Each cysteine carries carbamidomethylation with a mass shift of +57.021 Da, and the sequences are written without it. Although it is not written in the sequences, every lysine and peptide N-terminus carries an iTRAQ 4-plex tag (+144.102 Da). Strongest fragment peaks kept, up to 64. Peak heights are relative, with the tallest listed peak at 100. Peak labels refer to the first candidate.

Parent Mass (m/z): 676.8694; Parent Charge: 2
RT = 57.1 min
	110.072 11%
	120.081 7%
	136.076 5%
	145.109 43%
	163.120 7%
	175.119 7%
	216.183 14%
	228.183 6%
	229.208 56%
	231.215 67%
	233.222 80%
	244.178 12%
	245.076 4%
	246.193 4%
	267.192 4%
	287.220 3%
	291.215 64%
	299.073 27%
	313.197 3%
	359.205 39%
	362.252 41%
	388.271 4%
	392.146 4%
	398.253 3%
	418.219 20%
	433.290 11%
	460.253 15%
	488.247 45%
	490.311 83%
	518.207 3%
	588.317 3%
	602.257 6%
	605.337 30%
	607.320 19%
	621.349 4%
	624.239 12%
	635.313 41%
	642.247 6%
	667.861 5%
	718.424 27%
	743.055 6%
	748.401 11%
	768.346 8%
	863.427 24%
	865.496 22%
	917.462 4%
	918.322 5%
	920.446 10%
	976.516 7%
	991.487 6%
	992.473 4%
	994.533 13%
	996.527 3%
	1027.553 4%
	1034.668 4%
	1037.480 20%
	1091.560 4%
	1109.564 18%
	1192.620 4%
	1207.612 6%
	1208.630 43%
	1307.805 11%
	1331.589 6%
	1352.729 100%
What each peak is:
ion	m/z
y1	291.215
y2	362.252
y3	433.290
y4	490.311
y5	605.337
y6	718.424
y7	865.496
y8	994.533
y9	1109.564
b1	244.178
b2	359.205
b3	488.247
b4	635.313
b5	748.401
b6	863.427
b7	920.446
b8	991.487
y5-NH3	588.317
y8-H2O	976.516
a1	216.183
a3	460.253
a4	607.320
precursor-H2O(2+)	667.861
precursor	1352.729
int. DE	245.076
int. DEF	392.146
imm. F	120.081
whole tag	145.109
Possible identities:
1. VDEFLN(deam)GAAK (very strong, 99%)
Modifications: deamidation on N6 | Mass error: +1.1 ppm | Matched intensity: 60% | Precursor neutral mass: 1351.724 Da

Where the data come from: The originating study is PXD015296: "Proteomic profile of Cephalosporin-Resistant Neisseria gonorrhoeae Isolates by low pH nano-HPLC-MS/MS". Sample origin: Neisseria gonorrhoeae. Conditions of this sample: material: cells; medium: GC agar; time: 20 h growth; extract: whole-cell lysate, tryptic peptides; itraq channels: reference strain ATCC 49226 (114) and three cephalosporin-resistant clinical isolates (115, 116, 117). Protease: trypsin. Acquisition instrument: Q Exactive.